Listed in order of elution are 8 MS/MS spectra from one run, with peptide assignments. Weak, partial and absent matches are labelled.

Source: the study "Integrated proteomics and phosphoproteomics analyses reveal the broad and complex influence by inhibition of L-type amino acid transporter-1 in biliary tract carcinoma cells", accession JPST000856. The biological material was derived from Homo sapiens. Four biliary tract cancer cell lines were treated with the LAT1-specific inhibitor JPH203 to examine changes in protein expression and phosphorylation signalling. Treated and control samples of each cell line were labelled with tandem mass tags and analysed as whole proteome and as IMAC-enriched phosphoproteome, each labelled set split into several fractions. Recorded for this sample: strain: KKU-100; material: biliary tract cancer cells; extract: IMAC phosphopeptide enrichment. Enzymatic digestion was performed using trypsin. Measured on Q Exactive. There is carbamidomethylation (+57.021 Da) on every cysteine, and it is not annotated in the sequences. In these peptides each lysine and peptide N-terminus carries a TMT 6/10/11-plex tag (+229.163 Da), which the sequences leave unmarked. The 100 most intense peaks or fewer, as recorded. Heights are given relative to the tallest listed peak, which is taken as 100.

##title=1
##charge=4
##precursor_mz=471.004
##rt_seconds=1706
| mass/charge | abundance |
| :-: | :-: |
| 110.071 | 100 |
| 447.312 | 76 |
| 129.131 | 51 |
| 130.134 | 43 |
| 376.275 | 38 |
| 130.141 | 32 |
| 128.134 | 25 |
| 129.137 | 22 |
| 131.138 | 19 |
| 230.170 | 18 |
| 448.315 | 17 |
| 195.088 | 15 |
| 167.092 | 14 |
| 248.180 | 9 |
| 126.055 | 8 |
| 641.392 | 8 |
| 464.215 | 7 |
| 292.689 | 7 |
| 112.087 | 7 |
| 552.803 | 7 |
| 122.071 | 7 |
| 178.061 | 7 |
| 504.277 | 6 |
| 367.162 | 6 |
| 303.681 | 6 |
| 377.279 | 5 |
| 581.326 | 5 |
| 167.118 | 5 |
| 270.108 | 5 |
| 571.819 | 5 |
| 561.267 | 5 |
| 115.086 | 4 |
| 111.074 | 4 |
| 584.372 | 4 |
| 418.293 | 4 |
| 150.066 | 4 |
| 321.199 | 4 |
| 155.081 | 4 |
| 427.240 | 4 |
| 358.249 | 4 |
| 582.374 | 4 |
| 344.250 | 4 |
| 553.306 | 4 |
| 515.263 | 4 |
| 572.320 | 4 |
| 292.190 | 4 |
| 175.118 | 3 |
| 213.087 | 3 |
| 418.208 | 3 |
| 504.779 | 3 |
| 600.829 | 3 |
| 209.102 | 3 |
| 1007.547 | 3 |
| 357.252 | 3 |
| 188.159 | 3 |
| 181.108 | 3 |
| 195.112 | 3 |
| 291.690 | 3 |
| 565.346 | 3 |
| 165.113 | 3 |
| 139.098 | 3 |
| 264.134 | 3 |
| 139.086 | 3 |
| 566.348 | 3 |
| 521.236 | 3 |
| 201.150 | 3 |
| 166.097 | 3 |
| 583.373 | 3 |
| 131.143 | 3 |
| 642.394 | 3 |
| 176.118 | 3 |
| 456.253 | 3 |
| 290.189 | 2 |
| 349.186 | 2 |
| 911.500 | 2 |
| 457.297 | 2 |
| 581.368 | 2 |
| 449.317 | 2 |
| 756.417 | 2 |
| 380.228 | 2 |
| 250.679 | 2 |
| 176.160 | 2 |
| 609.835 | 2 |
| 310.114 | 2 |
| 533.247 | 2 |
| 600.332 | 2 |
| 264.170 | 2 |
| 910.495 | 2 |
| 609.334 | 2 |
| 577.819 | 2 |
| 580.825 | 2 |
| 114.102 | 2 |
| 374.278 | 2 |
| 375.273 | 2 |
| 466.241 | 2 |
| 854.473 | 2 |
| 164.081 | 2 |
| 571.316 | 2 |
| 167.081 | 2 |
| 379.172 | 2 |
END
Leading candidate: MLY(+79.97)VPVMPGHAK
Confidence: fairly high
Matched intensity: 67%
Backbone bonds with an ion: 4 of 11
Annotated peaks:
110.071,immonium H
111.074,immonium H 13C
128.134,reporter ion
129.131,reporter ion
129.137,reporter ion
130.134,reporter ion
130.141,reporter ion
131.138,reporter ion
131.143,reporter ion
155.081,PG internal
167.092,GH-CO internal
181.108,HA-CO internal
195.088,GH internal
209.102,HA internal
230.170,cleaved tag
292.689,y3(2+)
321.199,y4(2+)
376.275,y1
377.279,y1 13C
427.240,VPVM internal
447.312,y2
448.315,y2 13C
449.317,y2 13C2
584.372,y3
641.392,y4
642.394,y4 13C

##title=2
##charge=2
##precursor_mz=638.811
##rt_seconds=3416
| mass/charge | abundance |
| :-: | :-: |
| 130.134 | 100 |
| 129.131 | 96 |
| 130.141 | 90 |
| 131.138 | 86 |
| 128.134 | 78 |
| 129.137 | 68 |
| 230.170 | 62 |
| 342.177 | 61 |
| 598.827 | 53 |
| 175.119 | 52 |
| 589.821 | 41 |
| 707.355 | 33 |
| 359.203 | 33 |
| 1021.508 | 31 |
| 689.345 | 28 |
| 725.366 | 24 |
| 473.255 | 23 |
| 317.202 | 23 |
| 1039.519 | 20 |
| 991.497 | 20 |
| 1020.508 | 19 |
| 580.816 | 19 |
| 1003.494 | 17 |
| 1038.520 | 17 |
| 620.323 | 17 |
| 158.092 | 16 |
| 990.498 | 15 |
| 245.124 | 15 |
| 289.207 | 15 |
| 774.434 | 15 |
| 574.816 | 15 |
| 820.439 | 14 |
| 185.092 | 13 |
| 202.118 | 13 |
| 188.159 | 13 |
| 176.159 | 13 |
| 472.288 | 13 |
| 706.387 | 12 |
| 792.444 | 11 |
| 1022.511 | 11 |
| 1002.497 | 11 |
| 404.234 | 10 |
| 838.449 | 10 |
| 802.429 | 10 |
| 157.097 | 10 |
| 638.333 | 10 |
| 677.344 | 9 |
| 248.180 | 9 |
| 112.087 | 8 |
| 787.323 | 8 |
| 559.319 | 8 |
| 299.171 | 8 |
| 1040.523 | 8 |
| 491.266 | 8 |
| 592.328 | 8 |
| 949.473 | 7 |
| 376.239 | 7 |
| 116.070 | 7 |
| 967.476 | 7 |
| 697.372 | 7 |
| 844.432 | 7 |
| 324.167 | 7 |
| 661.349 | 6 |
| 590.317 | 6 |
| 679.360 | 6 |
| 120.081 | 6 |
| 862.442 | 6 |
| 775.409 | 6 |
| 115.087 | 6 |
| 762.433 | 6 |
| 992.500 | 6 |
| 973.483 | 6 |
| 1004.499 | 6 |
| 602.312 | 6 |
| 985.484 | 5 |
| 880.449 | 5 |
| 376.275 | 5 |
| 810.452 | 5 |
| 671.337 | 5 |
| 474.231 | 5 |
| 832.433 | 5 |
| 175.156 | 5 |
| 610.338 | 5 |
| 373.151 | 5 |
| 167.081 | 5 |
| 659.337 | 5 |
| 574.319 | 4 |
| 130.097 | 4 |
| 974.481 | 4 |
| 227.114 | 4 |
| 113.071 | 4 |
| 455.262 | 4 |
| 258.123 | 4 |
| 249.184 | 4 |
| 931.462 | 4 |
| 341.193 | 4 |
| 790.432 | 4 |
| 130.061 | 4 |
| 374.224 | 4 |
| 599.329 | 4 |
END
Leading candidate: SSS(+79.97)FSLPSR
Confidence: fairly high
Matched intensity: 60%
Backbone bonds with an ion: 7 of 8
Annotated peaks:
112.087,immonium R-NH3
120.081,immonium F
128.134,reporter ion
129.131,reporter ion
129.137,reporter ion
130.134,reporter ion
130.141,reporter ion
131.138,reporter ion
158.092,y1-NH3
175.119,y1
230.170,cleaved tag
245.124,y2-NH3
289.207,a1
317.202,b1
341.193,y3-H2O
342.177,y3-NH3
359.203,y3
376.239,a2
404.234,b2
455.262,y4-NH3
472.288,y4
473.255,b3-H3PO4
559.319,y5
589.821,prec-H3PO4(2+)
620.323,b4-H3PO4
706.387,y6
707.355,b5-H3PO4
775.409,y7-H3PO4
787.323,b5-H2O
820.439,b6-H3PO4
862.442,y8-H3PO4

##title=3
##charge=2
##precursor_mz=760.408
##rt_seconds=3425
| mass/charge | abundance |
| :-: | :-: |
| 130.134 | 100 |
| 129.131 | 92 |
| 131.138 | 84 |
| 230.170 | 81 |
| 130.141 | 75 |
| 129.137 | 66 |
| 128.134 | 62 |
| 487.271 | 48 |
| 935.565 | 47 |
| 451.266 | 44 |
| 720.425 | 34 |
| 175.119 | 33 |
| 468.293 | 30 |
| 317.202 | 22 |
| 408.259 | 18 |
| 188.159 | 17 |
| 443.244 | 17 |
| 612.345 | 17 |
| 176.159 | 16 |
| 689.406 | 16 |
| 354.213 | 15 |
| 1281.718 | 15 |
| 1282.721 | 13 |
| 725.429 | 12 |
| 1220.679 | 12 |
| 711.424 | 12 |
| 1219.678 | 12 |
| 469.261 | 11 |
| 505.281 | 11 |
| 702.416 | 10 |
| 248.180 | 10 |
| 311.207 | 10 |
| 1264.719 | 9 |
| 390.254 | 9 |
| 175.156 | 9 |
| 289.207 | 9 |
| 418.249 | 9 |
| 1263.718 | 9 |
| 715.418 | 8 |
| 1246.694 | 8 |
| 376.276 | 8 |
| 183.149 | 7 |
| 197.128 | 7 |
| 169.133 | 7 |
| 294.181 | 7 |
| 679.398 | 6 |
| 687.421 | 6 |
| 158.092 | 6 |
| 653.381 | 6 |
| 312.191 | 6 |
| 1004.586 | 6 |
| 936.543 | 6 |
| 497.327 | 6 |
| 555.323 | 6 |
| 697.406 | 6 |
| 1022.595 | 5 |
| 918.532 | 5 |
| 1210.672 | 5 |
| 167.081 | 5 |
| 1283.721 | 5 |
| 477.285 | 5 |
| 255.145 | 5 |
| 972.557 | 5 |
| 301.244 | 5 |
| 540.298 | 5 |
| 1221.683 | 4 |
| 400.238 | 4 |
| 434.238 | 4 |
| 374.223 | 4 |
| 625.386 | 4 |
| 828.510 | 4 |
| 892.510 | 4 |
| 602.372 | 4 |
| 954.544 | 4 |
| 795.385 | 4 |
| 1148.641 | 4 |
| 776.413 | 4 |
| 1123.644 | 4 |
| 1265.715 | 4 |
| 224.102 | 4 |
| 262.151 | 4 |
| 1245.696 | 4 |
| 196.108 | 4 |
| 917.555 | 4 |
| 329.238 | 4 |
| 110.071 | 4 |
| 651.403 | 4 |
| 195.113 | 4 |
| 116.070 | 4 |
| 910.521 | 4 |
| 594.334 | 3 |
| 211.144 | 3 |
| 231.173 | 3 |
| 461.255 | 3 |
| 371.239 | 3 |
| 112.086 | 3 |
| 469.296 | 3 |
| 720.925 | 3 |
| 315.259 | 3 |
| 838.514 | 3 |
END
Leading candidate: STS(+79.97)PIIGSPPVR
Confidence: fairly high
Matched intensity: 67%
Backbone bonds with an ion: 10 of 11
Annotated peaks:
112.086,immonium R-NH3
128.134,reporter ion
129.131,reporter ion
129.137,reporter ion
130.134,reporter ion
130.141,reporter ion
131.138,reporter ion
158.092,y1-NH3
175.119,y1
230.170,cleaved tag
231.173,cleaved tag 13C
289.207,a1
294.181,PPV internal
317.202,b1
354.213,y3-NH3
371.239,y3
390.254,a2
400.238,b2-H2O
418.249,b2
451.266,y4-NH3
468.293,y4
469.296,y4 13C
487.271,b3-H3PO4
555.323,y5
594.334,y6-H2O
612.345,y6
697.406,b5-H3PO4
711.424,prec-H3PO4(2+)
725.429,y7
795.385,b5
838.514,y8
917.555,y9-H2O
918.532,y9-NH3
935.565,y9
954.544,b8-H3PO4
1004.586,y10-H3PO4
1148.641,b10-H3PO4

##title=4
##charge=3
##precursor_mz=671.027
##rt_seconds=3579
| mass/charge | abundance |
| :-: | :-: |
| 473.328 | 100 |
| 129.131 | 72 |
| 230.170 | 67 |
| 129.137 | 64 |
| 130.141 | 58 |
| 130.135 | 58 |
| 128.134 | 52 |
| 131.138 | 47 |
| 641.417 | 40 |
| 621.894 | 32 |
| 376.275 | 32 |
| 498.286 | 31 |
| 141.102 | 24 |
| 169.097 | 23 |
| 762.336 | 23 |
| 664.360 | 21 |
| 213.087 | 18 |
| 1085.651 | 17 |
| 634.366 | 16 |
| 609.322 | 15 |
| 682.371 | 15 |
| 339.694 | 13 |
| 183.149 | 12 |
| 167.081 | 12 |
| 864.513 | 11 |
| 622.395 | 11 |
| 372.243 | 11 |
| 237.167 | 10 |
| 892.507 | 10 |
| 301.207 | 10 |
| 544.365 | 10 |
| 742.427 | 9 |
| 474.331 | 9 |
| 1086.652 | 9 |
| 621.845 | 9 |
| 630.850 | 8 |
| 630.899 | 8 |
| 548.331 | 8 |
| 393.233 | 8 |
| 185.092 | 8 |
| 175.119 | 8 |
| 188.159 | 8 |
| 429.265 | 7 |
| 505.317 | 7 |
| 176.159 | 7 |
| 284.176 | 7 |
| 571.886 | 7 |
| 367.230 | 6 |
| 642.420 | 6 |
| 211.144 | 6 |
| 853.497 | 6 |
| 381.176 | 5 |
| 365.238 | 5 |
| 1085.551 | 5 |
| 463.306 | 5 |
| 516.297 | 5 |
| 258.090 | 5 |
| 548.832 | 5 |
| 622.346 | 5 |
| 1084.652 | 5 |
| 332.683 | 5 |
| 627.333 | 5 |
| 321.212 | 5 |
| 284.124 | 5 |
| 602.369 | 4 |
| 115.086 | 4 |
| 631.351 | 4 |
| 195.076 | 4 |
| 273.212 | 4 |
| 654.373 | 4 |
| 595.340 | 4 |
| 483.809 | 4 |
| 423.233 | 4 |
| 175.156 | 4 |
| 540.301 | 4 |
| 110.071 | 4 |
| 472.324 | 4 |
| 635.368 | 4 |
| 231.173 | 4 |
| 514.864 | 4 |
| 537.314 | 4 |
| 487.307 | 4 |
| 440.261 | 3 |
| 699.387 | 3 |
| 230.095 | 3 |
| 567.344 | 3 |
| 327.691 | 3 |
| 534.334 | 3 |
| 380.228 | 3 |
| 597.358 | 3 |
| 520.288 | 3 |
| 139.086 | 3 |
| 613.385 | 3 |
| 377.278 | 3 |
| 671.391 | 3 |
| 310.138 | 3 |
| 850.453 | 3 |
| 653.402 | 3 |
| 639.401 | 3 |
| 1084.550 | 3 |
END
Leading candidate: AAGSPS(+79.97)PLPAPDPAPK
Confidence: low
Other candidates: AAGS(+79.97)PSPLPAPDPAPK (low)
The peaks do not settle the modification site.
Annotated peaks under the best match:
128.134,reporter ion
129.131,reporter ion
129.137,reporter ion
130.135,reporter ion
130.141,reporter ion
131.138,reporter ion
230.170,cleaved tag
231.173,cleaved tag 13C
237.167,y2(2+)
273.212,a1
284.124,APD internal
301.207,b1
310.138,PDP internal
321.212,y4(2+)
372.243,b2
376.275,y1
377.278,y1 13C
381.176,PAPD internal
429.265,b3
473.328,y2
474.331,y2 13C
498.286,b4-H2O
516.297,b4
544.365,y3
595.340,b5-H2O
641.417,y4
642.420,y4 13C
682.371,b6-H3PO4
762.336,b6-H2O
853.497,y6
892.507,b8-H3PO4

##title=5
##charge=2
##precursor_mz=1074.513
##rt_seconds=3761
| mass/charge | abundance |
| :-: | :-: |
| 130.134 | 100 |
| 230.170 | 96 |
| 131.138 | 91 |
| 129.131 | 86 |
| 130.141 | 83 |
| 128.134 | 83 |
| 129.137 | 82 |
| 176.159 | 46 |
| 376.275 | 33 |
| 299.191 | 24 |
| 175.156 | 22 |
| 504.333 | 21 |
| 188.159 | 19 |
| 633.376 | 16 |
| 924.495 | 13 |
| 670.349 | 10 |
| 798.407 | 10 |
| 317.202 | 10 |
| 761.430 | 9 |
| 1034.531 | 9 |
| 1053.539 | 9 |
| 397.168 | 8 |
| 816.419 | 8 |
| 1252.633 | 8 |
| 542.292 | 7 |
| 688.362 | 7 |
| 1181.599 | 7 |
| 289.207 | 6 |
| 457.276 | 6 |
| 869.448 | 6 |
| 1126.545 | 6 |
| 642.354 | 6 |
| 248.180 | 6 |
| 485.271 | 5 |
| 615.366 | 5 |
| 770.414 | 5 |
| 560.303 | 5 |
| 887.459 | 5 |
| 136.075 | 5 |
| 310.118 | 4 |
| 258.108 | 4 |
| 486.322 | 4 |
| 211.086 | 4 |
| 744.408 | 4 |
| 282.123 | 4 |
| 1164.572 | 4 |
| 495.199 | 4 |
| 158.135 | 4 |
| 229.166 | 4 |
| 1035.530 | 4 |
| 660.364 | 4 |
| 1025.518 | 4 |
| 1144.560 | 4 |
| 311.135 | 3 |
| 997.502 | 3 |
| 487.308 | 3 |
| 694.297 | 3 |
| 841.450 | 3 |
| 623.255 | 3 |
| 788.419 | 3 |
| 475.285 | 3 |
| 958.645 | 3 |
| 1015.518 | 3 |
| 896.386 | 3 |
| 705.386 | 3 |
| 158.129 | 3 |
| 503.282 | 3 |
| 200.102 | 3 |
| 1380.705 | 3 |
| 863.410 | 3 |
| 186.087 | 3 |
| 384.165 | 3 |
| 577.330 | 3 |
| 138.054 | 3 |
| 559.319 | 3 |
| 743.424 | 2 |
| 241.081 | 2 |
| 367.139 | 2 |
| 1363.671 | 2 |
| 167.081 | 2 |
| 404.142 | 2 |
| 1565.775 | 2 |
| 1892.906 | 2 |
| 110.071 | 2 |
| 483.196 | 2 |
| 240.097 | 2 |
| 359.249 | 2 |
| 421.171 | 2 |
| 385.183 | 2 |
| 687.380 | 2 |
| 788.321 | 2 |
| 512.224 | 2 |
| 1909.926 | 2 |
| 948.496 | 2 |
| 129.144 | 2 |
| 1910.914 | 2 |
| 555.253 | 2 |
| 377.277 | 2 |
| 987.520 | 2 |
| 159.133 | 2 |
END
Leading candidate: S(+79.97)WGQQAQEYQEQK
Confidence: high
Matched intensity: 73%
Backbone bonds with an ion: 11 of 12
Annotated peaks:
128.134,reporter ion
129.131,reporter ion
129.137,reporter ion
129.144,reporter ion
130.134,reporter ion
130.141,reporter ion
131.138,reporter ion
136.075,immonium Y
230.170,cleaved tag
359.249,y1-NH3
376.275,y1
377.277,y1 13C
385.183,GQQA internal
397.168,b1
421.171,QEY internal
485.271,b2-H3PO4
486.322,y2-H2O
487.308,y2-NH3
504.333,y2
542.292,b3-H3PO4
555.253,a2
615.366,y3-H2O
633.376,y3
670.349,b4-H3PO4
743.424,y4-H2O
744.408,y4-NH3
761.430,y4
798.407,b5-H3PO4
869.448,b6-H3PO4
896.386,b5
924.495,y5
997.502,b7-H3PO4
1025.518,prec-H3PO4(2+)
1053.539,y6
1126.545,b8-H3PO4
1164.572,y7-NH3
1181.599,y7
1252.633,y8
1363.671,y9-NH3
1380.705,y9
1565.775,y11

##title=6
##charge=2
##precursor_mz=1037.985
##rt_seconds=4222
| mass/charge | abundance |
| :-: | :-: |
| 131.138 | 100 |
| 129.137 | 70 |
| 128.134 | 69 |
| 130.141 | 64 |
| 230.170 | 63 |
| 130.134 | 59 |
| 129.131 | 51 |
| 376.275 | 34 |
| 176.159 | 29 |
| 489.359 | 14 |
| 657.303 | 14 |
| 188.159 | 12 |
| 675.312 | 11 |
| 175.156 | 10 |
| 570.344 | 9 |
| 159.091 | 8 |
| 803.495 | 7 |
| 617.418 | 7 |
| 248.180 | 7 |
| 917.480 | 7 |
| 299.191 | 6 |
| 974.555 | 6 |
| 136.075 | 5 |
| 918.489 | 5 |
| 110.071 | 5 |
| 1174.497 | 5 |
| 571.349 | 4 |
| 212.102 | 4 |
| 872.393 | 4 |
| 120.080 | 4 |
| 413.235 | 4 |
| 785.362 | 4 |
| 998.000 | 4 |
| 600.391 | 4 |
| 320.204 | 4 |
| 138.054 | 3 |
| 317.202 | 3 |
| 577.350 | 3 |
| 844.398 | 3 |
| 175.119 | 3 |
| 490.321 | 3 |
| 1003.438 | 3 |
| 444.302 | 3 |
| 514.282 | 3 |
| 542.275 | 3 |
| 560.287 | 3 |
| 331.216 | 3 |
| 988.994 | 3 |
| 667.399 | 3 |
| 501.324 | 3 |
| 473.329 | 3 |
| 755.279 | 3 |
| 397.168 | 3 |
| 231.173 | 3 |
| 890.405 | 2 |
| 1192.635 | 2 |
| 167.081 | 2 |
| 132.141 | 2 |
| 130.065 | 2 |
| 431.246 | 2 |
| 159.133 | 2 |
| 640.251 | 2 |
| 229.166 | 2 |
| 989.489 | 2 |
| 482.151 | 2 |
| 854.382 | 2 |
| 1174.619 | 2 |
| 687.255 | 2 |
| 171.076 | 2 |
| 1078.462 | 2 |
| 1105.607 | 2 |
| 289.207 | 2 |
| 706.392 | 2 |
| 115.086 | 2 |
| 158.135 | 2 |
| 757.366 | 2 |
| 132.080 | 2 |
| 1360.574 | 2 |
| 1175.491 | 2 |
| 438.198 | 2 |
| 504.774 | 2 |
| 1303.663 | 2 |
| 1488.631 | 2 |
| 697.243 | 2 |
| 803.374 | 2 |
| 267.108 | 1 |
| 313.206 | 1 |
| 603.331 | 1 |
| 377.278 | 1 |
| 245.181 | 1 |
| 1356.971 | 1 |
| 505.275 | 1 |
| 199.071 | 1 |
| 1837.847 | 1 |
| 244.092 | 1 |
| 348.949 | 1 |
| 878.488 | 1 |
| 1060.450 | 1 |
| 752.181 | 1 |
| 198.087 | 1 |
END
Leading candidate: S(+79.97)NEDQSMGNWQIK
Confidence: fairly high
Other candidates: SNEDQS(+79.97)MGNWQIK (very low)
The peaks do not settle the modification site.
Matched intensity: 74%
Backbone bonds with an ion: 10 of 12
Annotated peaks under the best match:
128.134,reporter ion
129.131,reporter ion
129.137,reporter ion
130.134,reporter ion
130.141,reporter ion
131.138,reporter ion
132.141,reporter ion 13C
159.091,immonium W
230.170,cleaved tag
231.173,cleaved tag 13C
376.275,y1
377.278,y1 13C
397.168,b1
413.235,b2-H3PO4
489.359,y2
542.275,b3-H3PO4
600.391,y3-NH3
617.418,y3
640.251,b3
657.303,b4-H3PO4
755.279,b4
785.362,b5-H3PO4
803.495,y4
872.393,b6-H3PO4
974.555,y6
988.994,prec-H3PO4(2+)
989.489,prec-H3PO4(2+) 13C
1003.438,b7-H3PO4
1060.450,b8-H3PO4
1105.607,y7
1174.497,b9-H3PO4
1174.619,y8-H2O
1175.491,b9-H3PO4 13C
1192.635,y8
1303.663,y9-NH3
1360.574,b10-H3PO4
1488.631,b11-H3PO4

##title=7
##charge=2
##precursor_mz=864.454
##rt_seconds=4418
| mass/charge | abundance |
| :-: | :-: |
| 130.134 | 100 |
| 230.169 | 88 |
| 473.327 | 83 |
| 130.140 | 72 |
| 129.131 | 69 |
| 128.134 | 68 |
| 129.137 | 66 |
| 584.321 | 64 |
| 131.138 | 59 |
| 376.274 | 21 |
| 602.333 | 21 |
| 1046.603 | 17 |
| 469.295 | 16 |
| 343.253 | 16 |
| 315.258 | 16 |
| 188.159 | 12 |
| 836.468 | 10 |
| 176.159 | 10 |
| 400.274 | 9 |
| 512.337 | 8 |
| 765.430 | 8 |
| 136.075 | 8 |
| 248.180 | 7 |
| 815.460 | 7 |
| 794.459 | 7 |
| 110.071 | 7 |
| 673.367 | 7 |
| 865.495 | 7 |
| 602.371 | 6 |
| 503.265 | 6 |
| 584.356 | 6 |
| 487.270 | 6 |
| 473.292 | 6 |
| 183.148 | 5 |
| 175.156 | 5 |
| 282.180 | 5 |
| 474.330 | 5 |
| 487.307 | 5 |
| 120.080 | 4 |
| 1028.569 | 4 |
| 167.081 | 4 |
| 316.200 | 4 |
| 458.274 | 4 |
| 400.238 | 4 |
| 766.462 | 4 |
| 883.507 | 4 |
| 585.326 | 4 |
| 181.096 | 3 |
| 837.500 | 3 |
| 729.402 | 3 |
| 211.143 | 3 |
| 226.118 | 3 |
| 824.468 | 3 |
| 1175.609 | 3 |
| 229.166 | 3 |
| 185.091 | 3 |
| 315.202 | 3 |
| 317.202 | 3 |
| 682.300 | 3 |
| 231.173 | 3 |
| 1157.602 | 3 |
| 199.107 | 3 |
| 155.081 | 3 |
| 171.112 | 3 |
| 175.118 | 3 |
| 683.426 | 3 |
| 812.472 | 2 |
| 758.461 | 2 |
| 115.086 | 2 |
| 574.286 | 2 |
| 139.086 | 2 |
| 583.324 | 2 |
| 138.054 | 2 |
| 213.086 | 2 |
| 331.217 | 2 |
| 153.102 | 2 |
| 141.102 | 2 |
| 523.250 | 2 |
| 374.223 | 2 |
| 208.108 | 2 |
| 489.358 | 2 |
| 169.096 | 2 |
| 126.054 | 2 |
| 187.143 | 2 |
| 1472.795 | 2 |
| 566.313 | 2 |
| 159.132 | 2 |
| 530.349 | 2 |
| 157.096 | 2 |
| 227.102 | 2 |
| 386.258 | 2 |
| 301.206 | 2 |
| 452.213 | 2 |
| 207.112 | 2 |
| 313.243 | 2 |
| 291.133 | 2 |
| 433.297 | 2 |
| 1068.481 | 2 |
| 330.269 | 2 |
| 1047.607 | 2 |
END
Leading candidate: IGS(+79.97)DPLAYEPK
Confidence: high
Matched intensity: 78%
Backbone bonds with an ion: 8 of 10
Annotated peaks:
128.134,reporter ion
129.131,reporter ion
129.137,reporter ion
130.134,reporter ion
130.140,reporter ion
131.138,reporter ion
136.075,immonium Y
183.148,PL-CO internal
185.091,DP-CO internal
199.107,EP-CO internal
211.143,PL internal
213.086,DP internal
227.102,EP internal
230.169,cleaved tag
231.173,cleaved tag 13C
282.180,PLA internal
315.258,a1
343.253,b1
376.274,y1
400.274,b2
469.295,b3-H3PO4
473.327,y2
474.330,y2 13C
574.286,PLAYE internal
584.321,b4-H3PO4
584.356,y3-H2O
585.326,b4-H3PO4 13C
602.371,y3
682.300,b4
765.430,y4
794.459,b6-H3PO4
815.460,prec-H3PO4(2+)
836.468,y5
1046.603,y7
1047.607,y7 13C
1157.602,b9-H3PO4

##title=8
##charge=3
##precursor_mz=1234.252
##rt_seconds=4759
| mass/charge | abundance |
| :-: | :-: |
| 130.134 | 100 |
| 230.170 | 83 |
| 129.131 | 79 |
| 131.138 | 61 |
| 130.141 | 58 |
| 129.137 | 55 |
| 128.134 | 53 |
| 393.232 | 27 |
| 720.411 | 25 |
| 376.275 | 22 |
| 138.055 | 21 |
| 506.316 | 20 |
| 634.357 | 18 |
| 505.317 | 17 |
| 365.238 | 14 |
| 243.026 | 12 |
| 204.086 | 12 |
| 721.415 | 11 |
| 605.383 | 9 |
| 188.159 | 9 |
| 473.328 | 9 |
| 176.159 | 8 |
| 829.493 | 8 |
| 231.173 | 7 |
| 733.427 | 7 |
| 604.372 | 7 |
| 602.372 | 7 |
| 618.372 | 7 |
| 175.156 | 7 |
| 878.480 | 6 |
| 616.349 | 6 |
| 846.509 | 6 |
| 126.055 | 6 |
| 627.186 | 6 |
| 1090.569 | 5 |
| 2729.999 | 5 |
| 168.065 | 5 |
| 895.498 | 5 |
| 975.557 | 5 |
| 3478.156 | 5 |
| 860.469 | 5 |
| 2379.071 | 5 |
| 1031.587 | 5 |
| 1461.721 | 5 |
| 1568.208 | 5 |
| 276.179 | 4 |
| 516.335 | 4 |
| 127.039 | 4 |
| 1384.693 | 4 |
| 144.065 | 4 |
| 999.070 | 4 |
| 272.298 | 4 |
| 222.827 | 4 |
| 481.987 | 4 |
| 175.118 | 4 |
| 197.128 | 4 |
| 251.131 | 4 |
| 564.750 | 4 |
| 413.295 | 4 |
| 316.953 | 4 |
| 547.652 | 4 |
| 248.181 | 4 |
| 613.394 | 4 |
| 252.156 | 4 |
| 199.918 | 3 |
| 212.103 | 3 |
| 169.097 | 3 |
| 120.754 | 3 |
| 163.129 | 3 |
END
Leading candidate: YLVDGTKPNAGSEEIS(+79.97)S(+79.97)EDDELVEEK
Confidence: low
Other candidates: YLVDGTKPNAGS(+79.97)EEIS(+79.97)SEDDELVEEK (very low); YLVDGTKPNAGS(+79.97)EEISS(+79.97)EDDELVEEK (very low)
The peaks do not settle the modification site.
Annotated peaks under the best match:
128.134,reporter ion
129.131,reporter ion
129.137,reporter ion
130.134,reporter ion
130.141,reporter ion
131.138,reporter ion
212.103,PN internal
230.170,cleaved tag
231.173,cleaved tag 13C
365.238,a1
376.275,y1
393.232,b1
505.317,y2
506.316,b2
516.335,GTK internal
605.383,b3
616.349,y3-H2O
618.372,b7(2+)
634.357,y3
720.411,b4
721.415,b4 13C
733.427,y4
846.509,y5
860.469,b6-H2O
878.480,b6
975.557,y6